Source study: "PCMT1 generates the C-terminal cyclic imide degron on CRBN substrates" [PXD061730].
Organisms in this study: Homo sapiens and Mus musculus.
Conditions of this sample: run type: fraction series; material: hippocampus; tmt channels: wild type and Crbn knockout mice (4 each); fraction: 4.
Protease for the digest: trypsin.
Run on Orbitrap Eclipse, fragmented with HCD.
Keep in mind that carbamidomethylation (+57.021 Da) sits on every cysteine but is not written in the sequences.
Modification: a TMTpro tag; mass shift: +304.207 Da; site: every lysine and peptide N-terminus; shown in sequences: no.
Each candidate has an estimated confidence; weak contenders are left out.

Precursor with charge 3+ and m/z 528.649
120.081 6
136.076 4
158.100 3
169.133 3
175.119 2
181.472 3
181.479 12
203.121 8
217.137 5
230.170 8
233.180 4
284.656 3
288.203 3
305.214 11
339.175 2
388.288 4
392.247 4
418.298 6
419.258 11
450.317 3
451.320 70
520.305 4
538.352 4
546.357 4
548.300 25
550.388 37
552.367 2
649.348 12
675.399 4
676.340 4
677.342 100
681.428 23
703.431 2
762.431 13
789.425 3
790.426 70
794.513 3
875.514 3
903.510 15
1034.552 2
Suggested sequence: NEELIMVK
Posterior probability: 99%
Elemental formula: C58[13C]14H124N12[15N]4O20S
Bond coverage: 7 of 7
Source protein: Proline-rich transmembrane protein 3 (Prrt3, Q6PE13)
Residues: 176-183
Order not fixed by the main ion series: none
Assigned peaks:
  305.21 cleaved tag
  419.26 b1
  451.32 y1
  520.31 a2
  548.30 b2
  550.39 y2
  649.35 a3
  677.34 b3
  681.43 y3
  762.43 a4
  790.43 b4
  794.51 y4
  875.51 a5
  903.51 b5
  1034.55 b6